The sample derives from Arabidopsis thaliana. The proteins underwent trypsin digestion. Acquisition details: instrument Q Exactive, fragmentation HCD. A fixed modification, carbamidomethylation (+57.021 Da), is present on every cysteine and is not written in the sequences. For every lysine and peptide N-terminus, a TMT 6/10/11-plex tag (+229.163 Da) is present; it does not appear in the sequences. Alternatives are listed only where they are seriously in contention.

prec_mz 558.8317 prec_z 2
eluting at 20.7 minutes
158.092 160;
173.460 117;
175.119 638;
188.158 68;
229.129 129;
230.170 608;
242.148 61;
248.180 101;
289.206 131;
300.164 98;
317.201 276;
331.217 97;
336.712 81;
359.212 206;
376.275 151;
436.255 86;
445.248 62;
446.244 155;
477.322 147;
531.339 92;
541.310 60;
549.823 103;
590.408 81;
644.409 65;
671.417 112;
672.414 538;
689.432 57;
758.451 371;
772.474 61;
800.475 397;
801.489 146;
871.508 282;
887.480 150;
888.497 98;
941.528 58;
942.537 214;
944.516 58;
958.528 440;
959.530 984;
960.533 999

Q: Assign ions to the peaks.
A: 175.119 (y1); 445.248 (y4); 671.417 (y6); 758.451 (y7); 359.212 (b1); 446.244 (b2); 672.414 (b4); 800.475 (b5); 871.508 (b6); 942.537 (b7); 158.092 (y1-17); 229.129 (y2-17); 300.164 (y3-17); 331.217 (a1); 531.339 (a3); 772.474 (a5); 549.823 (parent-18^2); 242.148 (internal LQ); 230.170 (cleaved tag)

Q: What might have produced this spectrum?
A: ESLLQAAR
Reliability: almost certain, 99%
Competing matches: nothing close